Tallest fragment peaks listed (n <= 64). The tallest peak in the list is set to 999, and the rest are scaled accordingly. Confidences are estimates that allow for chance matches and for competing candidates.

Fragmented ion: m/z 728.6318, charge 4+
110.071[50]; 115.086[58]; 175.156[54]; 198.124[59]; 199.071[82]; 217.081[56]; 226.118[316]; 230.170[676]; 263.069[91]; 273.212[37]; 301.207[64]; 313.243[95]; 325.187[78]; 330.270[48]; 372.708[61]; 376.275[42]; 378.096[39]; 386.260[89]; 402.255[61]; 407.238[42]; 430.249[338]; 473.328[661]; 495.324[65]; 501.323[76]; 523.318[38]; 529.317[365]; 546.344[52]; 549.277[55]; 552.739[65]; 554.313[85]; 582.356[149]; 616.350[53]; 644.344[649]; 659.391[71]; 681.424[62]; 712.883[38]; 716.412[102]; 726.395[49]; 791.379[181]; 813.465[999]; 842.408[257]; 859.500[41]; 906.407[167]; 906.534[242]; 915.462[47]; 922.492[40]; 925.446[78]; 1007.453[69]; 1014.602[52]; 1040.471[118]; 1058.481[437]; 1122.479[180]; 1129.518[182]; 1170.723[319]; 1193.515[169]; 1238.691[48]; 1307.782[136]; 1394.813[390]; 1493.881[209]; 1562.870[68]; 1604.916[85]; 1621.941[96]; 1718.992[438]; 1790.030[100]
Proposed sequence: [+229.1629]-AEVDM[+15.9949]DTDAPQVSHK[+229.1629]PGGEPK[+229.1629] (99%)
Modifications: a TMT 6/10/11-plex tag on the N-terminus, oxidation on M5, a TMT 6/10/11-plex tag on K15 and a TMT 6/10/11-plex tag on K21 | Calculated mass: 2910.5002 Da | Precursor error: -0.7 ppm | Explained intensity: 88% | Protein: Cytoplasmic dynein 1 heavy chain 1 (Dync1h1, Q9JHU4) | Residues: 932-952 | Protein's organism: Mus musculus | Observed mass: 2910.498 Da | Residues whose order the peaks leave open: G18-E19
Marked peaks:
376.275: y1+
473.328: y2+
659.391: y4+
716.412: y5+
813.465: y6+
407.238: y6++
1170.723: y7+
1307.782: y8+
1394.813: y9+
1493.881: y10+
1621.941: y11+
1718.992: y12+
1790.030: y13+
301.207: b1+
430.249: b2+
529.317: b3+
644.344: b4+
791.379: b5+
906.407: b6+
1007.453: b7+
1122.479: b8+
1193.515: b9+
1604.916: y11-NH3+
842.408: b6-CH4SO+
1058.481: b8-CH4SO+
1129.518: b9-CH4SO+
273.212: a1+
402.255: a2+
501.323: a3+
616.350: a4+
198.124: int. PQ-CO
199.071: int. DT-H2O
217.081: int. DT
226.118: int. PQ
263.069: int. DM[+15.9949]
325.187: int. PQV
378.096: int. DM[+15.9949]D
495.324: int. HK[+229.1629]
549.277: int. PQVSH
582.356: int. SHK[+229.1629]
681.424: int. VSHK[+229.1629]
906.534: int. PQVSHK[+229.1629]
110.071: immonium H
230.170: whole tag

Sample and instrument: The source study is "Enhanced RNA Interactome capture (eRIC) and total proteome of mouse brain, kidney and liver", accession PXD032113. The sample was sourced from Mus musculus. Organ cryosections UV-crosslinked (254 nm) or not, lysed, poly(A) RNPs captured on LNA2.T beads and RNase-eluted; SP3 digestion, TMT10plex labelling, high-pH fractionation; nano-LC C18 on Orbitrap Fusion Lumos, positive DDA. Recorded for this sample: strain: C57BL/6J; genotype: wild type. Digested with trypsin. Run on Orbitrap Fusion Lumos.